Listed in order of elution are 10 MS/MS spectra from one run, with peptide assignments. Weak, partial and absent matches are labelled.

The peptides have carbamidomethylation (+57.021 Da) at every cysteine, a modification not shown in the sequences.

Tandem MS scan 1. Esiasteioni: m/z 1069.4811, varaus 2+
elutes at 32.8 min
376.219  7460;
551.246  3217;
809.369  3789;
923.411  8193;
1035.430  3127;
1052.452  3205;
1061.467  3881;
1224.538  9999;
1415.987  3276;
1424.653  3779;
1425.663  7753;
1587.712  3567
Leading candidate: KDSGYYSLTAENSSGSDTQK, probable, 90%
PTMs: none
Explained intensity: 76%
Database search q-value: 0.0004
Precursor neutral mass: 2136.948 Da
Peak annotations: 1224.54 -> y12, 923.41 -> y9, 376.22 -> y3, 809.37 -> y8, 1424.65 -> y14, 1587.71 -> y15, 551.25 -> b5, 1052.45 -> y10, 1035.43 -> y10-NH3

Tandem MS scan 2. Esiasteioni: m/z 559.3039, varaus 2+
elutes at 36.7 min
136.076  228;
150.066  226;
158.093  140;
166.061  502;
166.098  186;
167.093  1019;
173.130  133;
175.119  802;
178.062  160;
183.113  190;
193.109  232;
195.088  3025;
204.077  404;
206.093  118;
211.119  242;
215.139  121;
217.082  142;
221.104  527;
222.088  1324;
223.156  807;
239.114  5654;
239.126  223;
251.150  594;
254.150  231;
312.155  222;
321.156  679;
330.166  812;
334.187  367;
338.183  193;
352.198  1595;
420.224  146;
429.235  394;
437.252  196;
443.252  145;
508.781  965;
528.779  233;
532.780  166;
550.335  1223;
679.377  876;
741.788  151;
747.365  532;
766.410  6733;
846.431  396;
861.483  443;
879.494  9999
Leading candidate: THLSELVYR, secure, 99%
PTMs: none
Explained intensity: 78%
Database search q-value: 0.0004
Precursor neutral mass: 1116.593 Da
Peak annotations: 879.49 -> y7, 766.41 -> y6, 239.11 -> b2, 352.20 -> b3, 550.34 -> y4, 508.78 -> y8(2+), 679.38 -> y5, 330.17 -> int. LSE, 223.16 -> int. HL-CO, 175.12 -> y1, 321.16 -> y2-NH3, 251.15 -> int. HL, 221.10 -> b2-H2O, 861.48 -> y7-H2O, 429.24 -> int. SELV, 334.19 -> b3-H2O, 211.12 -> a2, 136.08 -> immonium Y, 312.16 -> int. LSE-H2O, 437.25 -> y3, 338.18 -> y2, 420.22 -> y3-NH3, 443.25 -> int. LSEL, 217.08 -> int. SE, 158.09 -> y1-NH3

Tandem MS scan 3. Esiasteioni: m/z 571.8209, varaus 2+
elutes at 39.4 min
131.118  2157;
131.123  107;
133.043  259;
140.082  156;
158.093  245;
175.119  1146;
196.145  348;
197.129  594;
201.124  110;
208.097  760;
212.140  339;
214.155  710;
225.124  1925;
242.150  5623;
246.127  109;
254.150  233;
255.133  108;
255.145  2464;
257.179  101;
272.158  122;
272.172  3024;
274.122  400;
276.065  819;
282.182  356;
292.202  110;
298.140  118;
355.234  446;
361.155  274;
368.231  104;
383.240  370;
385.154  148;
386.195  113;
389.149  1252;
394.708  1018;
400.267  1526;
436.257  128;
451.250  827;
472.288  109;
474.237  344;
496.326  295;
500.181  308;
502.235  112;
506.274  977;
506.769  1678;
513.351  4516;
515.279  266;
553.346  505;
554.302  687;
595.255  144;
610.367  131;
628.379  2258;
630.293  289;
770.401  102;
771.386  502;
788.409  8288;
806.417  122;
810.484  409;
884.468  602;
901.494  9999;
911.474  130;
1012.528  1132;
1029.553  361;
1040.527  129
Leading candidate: LQICDIKPR, secure, 99%
PTMs: only the fixed ones
Explained intensity: 85%
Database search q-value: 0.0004
Precursor neutral mass: 1141.627 Da
Peak annotations: 901.49 -> y7, 788.41 -> y6, 242.15 -> b2, 513.35 -> y4, 272.17 -> y2, 255.15 -> y2-NH3, 628.38 -> y5, 225.12 -> b2-NH3, 506.77 -> y8-NH3(2+), 400.27 -> y3, 389.15 -> int. ICD, 175.12 -> y1, 1012.53 -> y8-NH3, 394.71 -> y6(2+), 506.27 -> y8-H2O(2+), 451.25 -> y7(2+), 276.07 -> int. CD, 214.16 -> a2, 884.47 -> y7-NH3, 771.39 -> y6-NH3, 355.23 -> b3, 274.12 -> int. IC, 383.24 -> y3-NH3, 1029.55 -> y8, 496.33 -> y4-NH3, 630.29 -> b5, 515.28 -> y8(2+), 133.04 -> immonium C(cam), 158.09 -> y1-NH3, 610.37 -> y5-H2O, 386.20 -> y6-NH3(2+), 502.24 -> int. ICDI, 246.13 -> int. IC-CO, 770.40 -> y6-H2O, 257.18 -> y4(2+)

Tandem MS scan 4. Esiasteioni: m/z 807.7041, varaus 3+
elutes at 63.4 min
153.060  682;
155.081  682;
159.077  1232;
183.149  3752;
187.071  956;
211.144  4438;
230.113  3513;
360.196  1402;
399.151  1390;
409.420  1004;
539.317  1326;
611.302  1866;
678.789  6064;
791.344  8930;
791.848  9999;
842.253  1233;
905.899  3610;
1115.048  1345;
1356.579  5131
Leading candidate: DADPLVTGAPGAPMDLQCHDANR, probable, 90%
PTMs: only the fixed ones
Explained intensity: 93%
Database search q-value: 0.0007
Precursor neutral mass: 2420.090 Da
Peak annotations: 791.85 -> y14(2+) isotope, 791.34 -> y14(2+), 678.79 -> y11(2+), 1356.58 -> y11, 211.14 -> int. PL, 183.15 -> int. PL-CO, 905.90 -> y17(2+), 230.11 -> int. TGA, 611.30 -> b6, 360.20 -> y3, 399.15 -> b4, 539.32 -> int. PLVTGA, 159.08 -> a2, 187.07 -> b2, 155.08 -> int. PG

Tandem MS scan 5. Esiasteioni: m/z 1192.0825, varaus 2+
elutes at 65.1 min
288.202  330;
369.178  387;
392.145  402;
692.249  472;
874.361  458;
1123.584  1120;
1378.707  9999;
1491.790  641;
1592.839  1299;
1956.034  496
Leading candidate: NDFEDAVTIPSAPTNVHASEIR, probable, 90%
PTMs: none
Explained intensity: 94%
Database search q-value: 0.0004
Precursor neutral mass: 2382.150 Da
Peak annotations: 1378.71 -> y13, 1592.84 -> y15, 1123.58 -> y10, 1491.79 -> y14, 692.25 -> b6, 874.36 -> b8-H2O, 392.15 -> int. DFE, 288.20 -> y2

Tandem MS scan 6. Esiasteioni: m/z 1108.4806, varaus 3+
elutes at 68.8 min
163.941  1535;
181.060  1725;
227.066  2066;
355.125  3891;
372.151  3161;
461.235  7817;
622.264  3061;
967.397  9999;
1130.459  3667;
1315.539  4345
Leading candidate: QDGAVCELQIHDLDVEDAGQYSCVCGQEK, uncertain, 60%
Precursor neutral mass: 3322.420 Da
Peak annotations: 967.40 -> y8, 461.24 -> y4, 1315.54 -> y11, 355.13 -> b4-NH3, 1130.46 -> y9, 372.15 -> b4, 227.07 -> b2-NH3

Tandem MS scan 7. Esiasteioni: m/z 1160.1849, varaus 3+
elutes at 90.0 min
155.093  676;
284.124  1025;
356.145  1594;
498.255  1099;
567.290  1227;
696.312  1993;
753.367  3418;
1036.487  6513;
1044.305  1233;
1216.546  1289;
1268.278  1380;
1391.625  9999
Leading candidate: SPAELSEEELFLSADEGPGEPEEPADWQTYR, uncertain, 60%
Precursor neutral mass: 3477.533 Da
Peak annotations: 1391.63 -> y11, 1036.49 -> y8, 753.37 -> y5, 696.31 -> y11(2+), 356.15 -> int. EPE, 567.29 -> y4, 498.26 -> b5, 284.12 -> int. EGP

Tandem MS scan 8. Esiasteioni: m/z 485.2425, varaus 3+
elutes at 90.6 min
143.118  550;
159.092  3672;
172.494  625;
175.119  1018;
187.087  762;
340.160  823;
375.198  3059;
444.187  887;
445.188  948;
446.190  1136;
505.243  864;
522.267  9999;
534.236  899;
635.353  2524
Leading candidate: EFWAADVIFAER, probable, 90%
PTMs: none
Explained intensity: 86%
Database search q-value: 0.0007
Precursor neutral mass: 1452.706 Da
Peak annotations: 522.27 -> y4, 159.09 -> immonium W, 375.20 -> y3, 635.35 -> y5, 175.12 -> y1, 445.19 -> b3-H2O, 534.24 -> b4, 444.19 -> int. WAAD, 505.24 -> y4-NH3

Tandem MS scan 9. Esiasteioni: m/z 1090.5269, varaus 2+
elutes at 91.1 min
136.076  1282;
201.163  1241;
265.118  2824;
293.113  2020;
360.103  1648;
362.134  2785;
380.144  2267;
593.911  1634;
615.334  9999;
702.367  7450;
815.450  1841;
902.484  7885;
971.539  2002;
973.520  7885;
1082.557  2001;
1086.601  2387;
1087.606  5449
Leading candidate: YESIDEDELLASLSPEELK, probable, 90%
PTMs: none
Explained intensity: 80%
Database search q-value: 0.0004
Precursor neutral mass: 2179.039 Da
Peak annotations: 615.33 -> y5, 902.48 -> y8, 973.52 -> y9, 702.37 -> y6, 265.12 -> a2, 362.13 -> b3-H2O, 1086.60 -> y10, 380.14 -> b3, 293.11 -> b2, 815.45 -> y7, 360.10 -> int. DED, 136.08 -> immonium Y

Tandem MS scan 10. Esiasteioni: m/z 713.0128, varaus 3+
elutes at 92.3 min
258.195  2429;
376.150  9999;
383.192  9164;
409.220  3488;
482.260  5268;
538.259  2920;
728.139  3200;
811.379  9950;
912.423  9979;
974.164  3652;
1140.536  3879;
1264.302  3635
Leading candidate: DPVAVPSAPYDITCLESFR, probable, 90%
PTMs: only the fixed ones
Explained intensity: 81%
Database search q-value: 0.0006
Precursor neutral mass: 2136.017 Da
Peak annotations: 376.15 -> int. PYD, 912.42 -> y7, 811.38 -> y6, 383.19 -> b4, 482.26 -> b5, 1140.54 -> y9, 409.22 -> y3, 538.26 -> y4

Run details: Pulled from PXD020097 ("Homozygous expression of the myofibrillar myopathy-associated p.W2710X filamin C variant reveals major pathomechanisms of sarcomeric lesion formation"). Origin (species): Mus musculus. Recorded for this sample: material: soleus muscle fiber sarcoplasm, laser-microdissected; extract: tryptic digest. The enzyme used for digestion was trypsin. The data come from Q Exactive.